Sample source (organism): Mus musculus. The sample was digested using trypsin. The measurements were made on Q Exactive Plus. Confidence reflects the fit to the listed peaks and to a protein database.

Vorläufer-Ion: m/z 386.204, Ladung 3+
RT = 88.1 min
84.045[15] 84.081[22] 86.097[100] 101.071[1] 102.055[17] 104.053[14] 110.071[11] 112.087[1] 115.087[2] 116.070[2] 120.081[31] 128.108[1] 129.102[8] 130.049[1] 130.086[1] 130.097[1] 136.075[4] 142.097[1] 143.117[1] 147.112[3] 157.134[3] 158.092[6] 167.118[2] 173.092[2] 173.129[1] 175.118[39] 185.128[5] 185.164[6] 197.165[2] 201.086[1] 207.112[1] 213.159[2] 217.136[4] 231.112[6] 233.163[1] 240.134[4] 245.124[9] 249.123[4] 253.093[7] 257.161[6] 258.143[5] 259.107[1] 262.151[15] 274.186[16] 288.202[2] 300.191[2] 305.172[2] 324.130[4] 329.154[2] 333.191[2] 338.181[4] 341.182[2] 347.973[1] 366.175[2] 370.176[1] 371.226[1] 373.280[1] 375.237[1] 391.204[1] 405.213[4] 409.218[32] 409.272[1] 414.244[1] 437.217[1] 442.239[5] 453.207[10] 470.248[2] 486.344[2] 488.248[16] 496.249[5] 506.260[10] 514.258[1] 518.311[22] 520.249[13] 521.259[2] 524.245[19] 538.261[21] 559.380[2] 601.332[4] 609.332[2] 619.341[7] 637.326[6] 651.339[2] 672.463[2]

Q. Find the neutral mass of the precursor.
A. Neutral mass = 3 × (m/z − 1.00728) = 1155.590 Da.

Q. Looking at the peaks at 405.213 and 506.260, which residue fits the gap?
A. Peak-to-peak difference 101.047; matches threonine (T), residue mass 101.048.

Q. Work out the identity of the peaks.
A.
84.045	Imm-E-H2O
84.081	Imm-K-NH3
86.097	Imm-L/I
102.055	Imm-E
112.087	Imm-R-NH3
120.081	Imm-F
158.092	y1-NH3
175.118	y1
231.112	int. FT-H2O
240.134	b2-H2O
245.124	y2-NH3
249.123	int. FT
258.143	b2
262.151	y2
391.204	y3-H2O
405.213	b3
409.218	y3
488.248	b4-H2O
506.260	b4
520.249	y4-H2O
538.261	y4
601.332	b5-H2O
619.341	b5
651.339	y5

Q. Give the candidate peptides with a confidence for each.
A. KEFTLEFSR
Assignment confidence: very high, 99%
Likely interfering peptide: SLHDAIMIVR [z=3] - y2 274.186, b3 338.181, b4 453.207, y4 518.311, b5 524.245, b6 637.326